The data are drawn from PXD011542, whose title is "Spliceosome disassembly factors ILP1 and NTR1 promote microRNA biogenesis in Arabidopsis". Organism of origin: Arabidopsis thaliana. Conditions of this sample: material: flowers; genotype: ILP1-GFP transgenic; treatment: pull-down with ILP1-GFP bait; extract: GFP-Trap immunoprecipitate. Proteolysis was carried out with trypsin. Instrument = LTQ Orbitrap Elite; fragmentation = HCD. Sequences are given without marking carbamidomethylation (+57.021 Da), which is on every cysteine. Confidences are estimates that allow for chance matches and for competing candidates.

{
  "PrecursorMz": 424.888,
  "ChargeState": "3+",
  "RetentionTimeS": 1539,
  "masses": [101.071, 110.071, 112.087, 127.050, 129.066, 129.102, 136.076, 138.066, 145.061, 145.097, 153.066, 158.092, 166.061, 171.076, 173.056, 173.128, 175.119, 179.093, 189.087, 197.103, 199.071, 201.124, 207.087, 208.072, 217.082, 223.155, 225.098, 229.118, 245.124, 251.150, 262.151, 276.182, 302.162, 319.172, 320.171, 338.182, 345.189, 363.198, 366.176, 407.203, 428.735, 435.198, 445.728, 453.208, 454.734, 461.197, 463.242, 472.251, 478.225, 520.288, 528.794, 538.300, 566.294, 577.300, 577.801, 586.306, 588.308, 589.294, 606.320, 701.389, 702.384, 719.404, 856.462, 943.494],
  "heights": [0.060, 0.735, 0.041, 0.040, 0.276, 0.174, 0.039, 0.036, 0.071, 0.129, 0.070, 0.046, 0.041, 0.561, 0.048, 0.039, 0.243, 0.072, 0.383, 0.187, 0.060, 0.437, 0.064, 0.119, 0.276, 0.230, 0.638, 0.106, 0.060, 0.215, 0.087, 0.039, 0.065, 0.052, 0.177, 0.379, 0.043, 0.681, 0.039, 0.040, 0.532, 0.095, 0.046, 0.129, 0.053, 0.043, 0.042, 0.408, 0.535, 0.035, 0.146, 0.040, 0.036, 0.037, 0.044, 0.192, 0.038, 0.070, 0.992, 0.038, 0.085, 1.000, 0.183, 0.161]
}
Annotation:
175.119: y1 +R
262.151: y2 +S
363.198: y3 +T
478.225: y4 +D
606.320: y5 +K
719.404: y6 +L
856.462: y7 +H
428.735: y7++
943.494: y8 +S
472.251: y8++
528.794: y9++ +L
586.306: y10++ +D
217.082: b2 +TD
158.092: y1-NH3
245.124: y2-NH3
345.189: y3-H2O
461.197: y4-NH3
588.308: y5-H2O
589.294: y5-NH3
701.389: y6-H2O
702.384: y6-NH3
463.242: y8-H2O++
577.300: y10-H2O++
199.071: b2-H2O
189.087: a2
173.128: internal-LS-CO
197.103: internal-SH-CO
201.124: internal-LS
207.087: internal-SH-H2O
223.155: internal-HL-CO
225.098: internal-SH
229.118: internal-DL
251.150: internal-HL
320.171: internal-LSH-H2O
338.182: internal-LSH
453.208: internal-DLSH
110.071: immonium H
112.087: immonium R-NH3
577.801: y10-H2O++ isotope
Peptide candidates:
- TDLSHLKDTSR	0.99
Mods: none; Elemental formula: C52H89N17O20; Matched intensity: 81%; Cleavages seen: 10 of 10; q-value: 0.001; Measured neutral mass: 1271.642 Da